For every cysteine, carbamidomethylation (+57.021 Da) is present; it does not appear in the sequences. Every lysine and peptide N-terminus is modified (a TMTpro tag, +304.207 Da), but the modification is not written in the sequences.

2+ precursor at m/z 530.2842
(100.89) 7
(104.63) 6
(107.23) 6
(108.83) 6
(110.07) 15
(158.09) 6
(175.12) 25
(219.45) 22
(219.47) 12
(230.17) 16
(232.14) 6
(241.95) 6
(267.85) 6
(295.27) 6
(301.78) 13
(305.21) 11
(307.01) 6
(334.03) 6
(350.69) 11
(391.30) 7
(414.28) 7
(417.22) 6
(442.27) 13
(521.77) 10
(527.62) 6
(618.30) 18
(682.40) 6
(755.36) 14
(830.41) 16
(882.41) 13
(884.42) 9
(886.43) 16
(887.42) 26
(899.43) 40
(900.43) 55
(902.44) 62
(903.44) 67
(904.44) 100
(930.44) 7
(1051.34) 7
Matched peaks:
175.12 → y1 +R
232.14 → y2 +G
417.22 → y4 +GQ
618.30 → y6 +SN
442.27 → b1 +H
350.69 → b4^2 +SNG
158.09 → y1-NH3
414.28 → a1
521.77 → precursor-NH3^2
110.07 → imm H
305.21 → whole tag
Proposed peptide: HSNGQGR
Estimated confidence: fairly high
Chemical formula: C36[13C]7H71N15[15N]2O14; Theoretical neutral mass: 1058.5542 Da; Mass error: -0.3 ppm; Explained intensity: 19%; Cleavages seen: 5 of 6; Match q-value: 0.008

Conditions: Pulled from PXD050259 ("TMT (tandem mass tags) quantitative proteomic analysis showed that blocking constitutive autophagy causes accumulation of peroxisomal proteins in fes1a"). The sample comes from Arabidopsis thaliana. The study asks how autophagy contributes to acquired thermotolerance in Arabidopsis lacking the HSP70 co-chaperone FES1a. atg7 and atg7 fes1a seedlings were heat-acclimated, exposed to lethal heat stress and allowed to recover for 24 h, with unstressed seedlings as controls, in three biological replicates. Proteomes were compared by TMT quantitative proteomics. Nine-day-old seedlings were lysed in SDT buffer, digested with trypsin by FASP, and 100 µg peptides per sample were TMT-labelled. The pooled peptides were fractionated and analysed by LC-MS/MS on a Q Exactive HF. Conditions of this sample: material: seedlings; medium: MS solid medium. Proteins were subjected to digestion with trypsin. The fragmentation method was HCD, and the measurements were made on Q Exactive HF.